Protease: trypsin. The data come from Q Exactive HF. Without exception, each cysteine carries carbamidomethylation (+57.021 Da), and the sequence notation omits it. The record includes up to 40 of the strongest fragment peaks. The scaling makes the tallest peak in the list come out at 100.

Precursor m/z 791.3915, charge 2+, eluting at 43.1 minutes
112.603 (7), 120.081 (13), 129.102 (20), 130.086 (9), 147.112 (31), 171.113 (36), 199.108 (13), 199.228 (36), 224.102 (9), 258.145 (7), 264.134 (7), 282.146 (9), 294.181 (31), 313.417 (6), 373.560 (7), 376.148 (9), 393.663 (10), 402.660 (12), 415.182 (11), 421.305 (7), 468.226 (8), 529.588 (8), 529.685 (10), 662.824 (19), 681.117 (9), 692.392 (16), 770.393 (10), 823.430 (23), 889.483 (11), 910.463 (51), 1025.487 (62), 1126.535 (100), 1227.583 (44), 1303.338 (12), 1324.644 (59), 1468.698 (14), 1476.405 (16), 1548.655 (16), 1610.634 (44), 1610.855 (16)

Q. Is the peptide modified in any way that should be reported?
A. Yes, it is modified: deamidation on N7.

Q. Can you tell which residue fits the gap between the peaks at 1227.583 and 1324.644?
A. A difference of 97.061 is observed; it matches proline (P), residue mass 97.053.

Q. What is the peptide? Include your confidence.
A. LGSPTTN[Deamidated]SSSNQLFK - 99%

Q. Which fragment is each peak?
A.
147.112: y1 +K
294.181: y2 +F
823.430: y7
910.463: y8 +S
1025.487: y9 +N[Deamidated]
1126.535: y10 +T
1227.583: y11 +T
1324.644: y12 +P
662.824: y12²⁺
1468.698: y14 +GS
171.113: b2 +LG
258.145: b3 +S
129.102: y1-H2O
130.086: y1-NH3
199.108: internal PT
376.148: internal SSSN
415.182: internal PTTN[Deamidated]
120.081: Imm-F

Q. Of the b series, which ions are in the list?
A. b2 and b3.